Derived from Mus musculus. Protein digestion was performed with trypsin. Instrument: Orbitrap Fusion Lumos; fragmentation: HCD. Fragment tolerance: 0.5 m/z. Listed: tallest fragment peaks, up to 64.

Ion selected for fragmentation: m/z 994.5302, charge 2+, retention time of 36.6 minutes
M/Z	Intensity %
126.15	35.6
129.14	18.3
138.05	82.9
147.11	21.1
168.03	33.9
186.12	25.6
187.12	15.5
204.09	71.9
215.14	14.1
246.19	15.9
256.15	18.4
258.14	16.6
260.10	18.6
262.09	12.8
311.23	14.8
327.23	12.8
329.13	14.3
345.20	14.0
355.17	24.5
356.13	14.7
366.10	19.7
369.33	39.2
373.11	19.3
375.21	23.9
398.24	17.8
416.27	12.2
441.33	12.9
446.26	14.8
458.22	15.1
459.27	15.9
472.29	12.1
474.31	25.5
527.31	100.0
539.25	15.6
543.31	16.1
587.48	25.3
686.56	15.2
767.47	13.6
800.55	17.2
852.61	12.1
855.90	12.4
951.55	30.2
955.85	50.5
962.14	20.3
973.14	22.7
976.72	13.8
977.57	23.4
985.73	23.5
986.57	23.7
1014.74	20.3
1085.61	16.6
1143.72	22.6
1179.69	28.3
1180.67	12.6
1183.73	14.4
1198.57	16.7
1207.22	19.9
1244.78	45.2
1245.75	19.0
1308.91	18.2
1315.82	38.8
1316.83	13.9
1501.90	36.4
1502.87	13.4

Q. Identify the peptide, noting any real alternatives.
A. LTNSAGEATETLNVIVLDK - 99%

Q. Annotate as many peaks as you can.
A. y1-H2O = 129.14 | y1 = 147.11 | b2 = 215.14 | y2 = 262.09 | b3-H2O = 311.23 | b3 = 329.13 | y3 = 375.21 | b4-H2O = 398.24 | b4 = 416.27 | a5 = 459.27 | y4 = 474.31 | b6-NH3 = 527.31 | y5 = 587.48 | y6 = 686.56 | y7 = 800.55 | parent-H2O^2+ = 985.73 | y9 = 1014.74 | y10 = 1143.72 | y11 = 1244.78 | y11 isotope = 1245.75 | y12 = 1315.82 | y12 isotope = 1316.83 | y14 = 1501.90 | y14 isotope = 1502.87